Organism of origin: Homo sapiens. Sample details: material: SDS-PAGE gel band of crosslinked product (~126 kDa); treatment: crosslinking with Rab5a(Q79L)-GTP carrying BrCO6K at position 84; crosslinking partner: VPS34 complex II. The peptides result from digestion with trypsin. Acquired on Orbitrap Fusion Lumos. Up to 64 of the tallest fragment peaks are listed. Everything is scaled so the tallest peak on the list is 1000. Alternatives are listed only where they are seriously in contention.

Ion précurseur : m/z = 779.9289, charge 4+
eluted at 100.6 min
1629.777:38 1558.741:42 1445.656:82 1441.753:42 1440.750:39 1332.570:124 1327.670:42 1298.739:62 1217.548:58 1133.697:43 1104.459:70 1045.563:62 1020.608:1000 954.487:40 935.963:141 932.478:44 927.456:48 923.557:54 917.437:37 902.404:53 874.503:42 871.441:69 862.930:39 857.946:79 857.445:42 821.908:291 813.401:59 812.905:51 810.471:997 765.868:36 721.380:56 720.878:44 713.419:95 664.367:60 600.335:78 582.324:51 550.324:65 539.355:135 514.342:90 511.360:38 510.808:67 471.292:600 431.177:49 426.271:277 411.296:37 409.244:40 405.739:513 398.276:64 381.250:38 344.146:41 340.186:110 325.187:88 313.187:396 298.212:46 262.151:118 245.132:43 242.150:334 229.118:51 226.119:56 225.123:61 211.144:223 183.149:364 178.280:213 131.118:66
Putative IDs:
1. LQALLGDNEKMNLSDVELIPLPLEPQVK | 0.99
PTMs: none
Molecular formula: C139H234N34O44S
Precursor error: +0.8 ppm
Bonds covered: 17 of 27
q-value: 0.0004
Source protein: Phosphatidylinositol 3-kinase catalytic subunit type 3 (PIK3C3, Q8NEB9)
Location: 573-600
Taxon: Homo sapiens
Order not shown by the fragments: L1-Q2, G6-E9, K10-N12, S14-D15, P25-K28
Annotated peaks:
  471.292 y4
  600.335 y5
  713.419 y6
  810.471 y7
  405.739 y7²⁺
  923.557 y8
  1020.608 y9
  510.808 y9²⁺
  1133.697 y10
  242.150 b2
  313.187 b3
  426.271 b4
  539.355 b5
  954.487 b9
  1327.670 b12
  1440.750 b13
  720.878 b13²⁺
  821.908 b15²⁺
  871.441 b16²⁺
  935.963 b17²⁺
  582.324 y5-H2O
  225.123 b2-NH3
  409.244 b4-NH3
  812.905 b15-H2O²⁺
  813.401 b15-NH3²⁺
  862.930 b16-NH3²⁺
  927.456 b17-NH3²⁺
  398.276 a4
  511.360 a5
  183.149 int. IP-CO
  211.144 int. IP
  226.119 int. PQ
  229.118 int. VE
  298.212 int. ALL
  325.187 int. PQV
  340.186 int. PLE
  344.146 int. DVE
  431.177 int. SDVE
  550.324 int. PLPLE
  664.367 int. PLEPQV
  721.380 b13²⁺ iso1
  1441.753 b13 iso1